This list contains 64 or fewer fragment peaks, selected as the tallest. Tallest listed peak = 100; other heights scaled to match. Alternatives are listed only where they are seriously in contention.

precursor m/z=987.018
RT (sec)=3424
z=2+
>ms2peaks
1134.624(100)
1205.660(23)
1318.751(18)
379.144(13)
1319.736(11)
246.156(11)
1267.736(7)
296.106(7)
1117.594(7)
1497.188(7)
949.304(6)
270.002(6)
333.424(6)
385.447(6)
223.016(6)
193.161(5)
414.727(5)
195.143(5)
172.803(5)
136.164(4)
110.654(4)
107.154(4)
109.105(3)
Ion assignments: 246.156 -> y2 +AR, 1134.624 -> y11, 1205.660 -> y12 +A, 1318.751 -> y13 +L, 379.144 -> b3 +AFC(cam), 1117.594 -> y11-NH3
Interpretation: AFC(cam)YLLAPPLAALNPDAR [90%]
Chemical formula: C91H141N23O24S
Calculated mass: 1972.0241 Da
Matched intensity: 64%
Bond coverage: 5 of 17
Protein match: Transcription-repair-coupling factor (mfd, A0A2A6EEI1)

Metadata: Species of origin: Prevotella intermedia ATCC 25611 = DSM 20706. Experimental condition: strain: ATCC 25611. The digest was prepared with trypsin. Source instrument: Orbitrap Fusion Lumos.